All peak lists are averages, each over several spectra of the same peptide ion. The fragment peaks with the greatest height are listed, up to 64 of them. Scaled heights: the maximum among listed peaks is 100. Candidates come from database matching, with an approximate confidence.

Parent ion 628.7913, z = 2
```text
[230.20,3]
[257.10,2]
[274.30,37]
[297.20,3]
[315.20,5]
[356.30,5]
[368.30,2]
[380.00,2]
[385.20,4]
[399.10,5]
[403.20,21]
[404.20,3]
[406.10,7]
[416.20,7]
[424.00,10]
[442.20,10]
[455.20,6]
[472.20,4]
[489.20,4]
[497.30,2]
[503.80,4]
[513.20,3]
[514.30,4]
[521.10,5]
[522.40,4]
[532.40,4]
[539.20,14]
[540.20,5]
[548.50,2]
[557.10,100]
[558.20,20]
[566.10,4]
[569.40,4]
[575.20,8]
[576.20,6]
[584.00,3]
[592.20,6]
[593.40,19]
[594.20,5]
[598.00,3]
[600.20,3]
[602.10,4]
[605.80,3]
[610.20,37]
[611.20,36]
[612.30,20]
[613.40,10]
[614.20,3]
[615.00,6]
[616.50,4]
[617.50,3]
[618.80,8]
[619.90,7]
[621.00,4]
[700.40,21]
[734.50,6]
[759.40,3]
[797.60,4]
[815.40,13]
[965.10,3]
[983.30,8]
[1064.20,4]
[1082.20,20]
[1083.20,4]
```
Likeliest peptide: Q(-17.03)TTQDAPEEVR, 99%
Molecular formula: C51H81N15O22
Theoretical neutral mass: 1255.5681 Da
Share of listed intensity explained: 55%
Bonds covered: 6 of 10
Source protein: Spliceosome-associated protein CWC15 homolog (Cwc15, Q5BJP2)
Position in protein: 45-55
Order not fixed by the main ion series: Q1-Q4, A6-P7
Ion assignments: 257.10: y2-NH3, 274.30: y2, 297.20: b3-NH3, 385.20: y3-H2O, 403.20: y3, 404.20: y3 isotope, 424.00: b4-H2O, 442.20: b4, 532.40: y4, 539.20: b5-H2O, 557.10: b5, 558.20: b5 isotope, 610.20: b6-H2O, 700.40: y6, 815.40: y7, 983.30: b9, 1082.20: b10, 1083.20: b10 isotope

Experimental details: The sample comes from Rattus norvegicus. MS2 fragmentation method: CID. Fragment tolerance: 0.5 m/z.